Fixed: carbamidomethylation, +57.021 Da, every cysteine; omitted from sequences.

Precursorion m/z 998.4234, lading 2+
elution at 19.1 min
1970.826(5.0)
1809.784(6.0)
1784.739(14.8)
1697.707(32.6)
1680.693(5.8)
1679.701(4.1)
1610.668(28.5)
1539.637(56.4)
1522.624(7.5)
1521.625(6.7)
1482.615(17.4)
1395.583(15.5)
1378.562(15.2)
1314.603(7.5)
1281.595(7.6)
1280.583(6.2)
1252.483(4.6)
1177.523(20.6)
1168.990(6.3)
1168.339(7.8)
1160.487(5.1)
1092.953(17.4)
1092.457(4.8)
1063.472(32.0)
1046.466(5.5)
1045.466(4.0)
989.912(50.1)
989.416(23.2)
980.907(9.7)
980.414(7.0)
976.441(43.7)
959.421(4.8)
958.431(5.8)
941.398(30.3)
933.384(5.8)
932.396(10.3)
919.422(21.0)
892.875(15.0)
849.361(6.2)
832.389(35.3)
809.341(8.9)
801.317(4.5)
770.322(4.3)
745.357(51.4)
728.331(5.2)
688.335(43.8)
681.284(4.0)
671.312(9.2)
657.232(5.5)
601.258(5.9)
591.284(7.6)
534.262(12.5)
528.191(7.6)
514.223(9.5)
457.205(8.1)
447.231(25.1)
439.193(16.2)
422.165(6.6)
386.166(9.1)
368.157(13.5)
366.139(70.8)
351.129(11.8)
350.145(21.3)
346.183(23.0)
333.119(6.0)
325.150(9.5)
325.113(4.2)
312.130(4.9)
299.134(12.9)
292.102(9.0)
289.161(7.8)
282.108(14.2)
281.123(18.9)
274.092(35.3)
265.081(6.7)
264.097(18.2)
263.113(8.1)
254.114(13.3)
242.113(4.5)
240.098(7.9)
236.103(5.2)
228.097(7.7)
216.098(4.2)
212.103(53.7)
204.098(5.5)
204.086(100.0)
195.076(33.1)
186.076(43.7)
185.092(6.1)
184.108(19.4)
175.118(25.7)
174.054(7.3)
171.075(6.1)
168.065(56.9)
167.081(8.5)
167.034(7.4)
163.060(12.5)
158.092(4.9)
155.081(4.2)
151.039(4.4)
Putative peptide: NPSSAGSW[+31.9898]NSGSSGPGSTGNR
Estimated probability: 90%
Mods: dioxidation on W8 | Molecular formula: C77H118N28O35 | Theoretical neutral mass: 1994.8314 Da | Precursor mass error: +0.4 ppm | Matched intensity: 62% | Backbone bonds with an ion: 20 of 20 | Observed mass: 1994.832 Da
Fragment matches: 155.081 = int(GP), 158.092 = y1-NH3, 167.081 = int(PS-H2O), 175.118 = y1, 184.108 = a2, 185.092 = int(PS), 195.076 = b2-NH3, 212.103 = b2, 216.098 = int(SAG), 242.113 = int(SGP), 281.123 = b3-H2O, 282.108 = b3-NH3, 289.161 = y2, 299.134 = b3, 333.119 = int(W[+31.9898]N), 346.183 = y3, 368.157 = b4-H2O, 386.166 = b4, 439.193 = b5-H2O, 447.231 = y4, 457.205 = b5, 514.223 = b6, 534.262 = y5, 591.284 = y6, 601.258 = b7, 671.312 = y7-NH3, 688.335 = y7, 728.331 = y8-NH3, 745.357 = y8, 770.322 = y16²⁺, 801.317 = b8-H2O, 832.389 = y9, 849.361 = y18²⁺, 892.875 = y19²⁺, 919.422 = y10, 932.396 = y20-H2O²⁺, 941.398 = y20²⁺, 958.431 = y11-H2O, 959.421 = y11-NH3, 976.441 = y11, 989.416 = precursor-H2O²⁺, 989.912 = precursor-NH3²⁺, 1045.466 = y12-H2O, 1063.472 = y12, 1160.487 = y13-NH3, 1177.523 = y13, 1378.562 = y14-NH3, 1395.583 = y14, 1482.615 = y15, 1521.625 = y16-H2O, 1522.624 = y16-NH3, 1539.637 = y16, 1610.668 = y17, 1679.701 = y18-H2O, 1680.693 = y18-NH3, 1697.707 = y18, 1784.739 = y19

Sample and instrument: Digested with trypsin. Fragmentation was carried out by HCD.